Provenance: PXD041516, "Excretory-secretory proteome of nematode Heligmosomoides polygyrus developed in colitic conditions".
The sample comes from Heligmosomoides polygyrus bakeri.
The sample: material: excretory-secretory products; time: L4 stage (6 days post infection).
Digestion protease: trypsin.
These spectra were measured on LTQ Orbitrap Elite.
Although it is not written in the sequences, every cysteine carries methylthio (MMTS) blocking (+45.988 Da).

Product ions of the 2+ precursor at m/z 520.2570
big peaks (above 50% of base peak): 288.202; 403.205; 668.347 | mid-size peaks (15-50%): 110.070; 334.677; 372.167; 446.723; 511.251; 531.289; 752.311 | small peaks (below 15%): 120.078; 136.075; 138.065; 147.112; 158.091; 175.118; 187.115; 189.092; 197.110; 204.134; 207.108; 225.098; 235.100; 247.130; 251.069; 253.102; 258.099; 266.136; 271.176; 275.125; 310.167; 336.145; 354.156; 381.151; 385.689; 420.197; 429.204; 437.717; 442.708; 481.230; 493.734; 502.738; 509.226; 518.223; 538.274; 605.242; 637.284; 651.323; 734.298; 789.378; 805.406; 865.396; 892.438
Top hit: FSHHQDLR
Confidence in the match: very strong, 99%
Calculated mass: 1038.4995 Da
Precursor error: -0.1 ppm
Matched intensity: 84%
Bond coverage: 7 of 7
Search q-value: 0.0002
Precursor neutral mass: 1038.499 Da
Specificity: one end was not made by the enzyme
Order not fixed by the main ion series: none
Fragment matches:
* 110.070 = immonium H
* 158.091 = y1-17
* 175.118 = y1
* 225.098 = int. SH
* 247.130 = int. HH-28
* 271.176 = y2-17
* 275.125 = int. HH
* 288.202 = y2
* 334.677 = y5^2
* 354.156 = b3-18
* 372.167 = b3
* 381.151 = int. HQD
* 403.205 = y6^2
* 437.717 = y7-18^2
* 446.723 = y7^2
* 481.230 = a4
* 509.226 = b4
* 511.251 = parent-18^2
* 531.289 = y4
* 637.284 = b5
* 651.323 = y5-17
* 668.347 = y5
* 734.298 = b6-18
* 752.311 = b6
* 805.406 = y6
* 865.396 = b7
* 892.438 = y7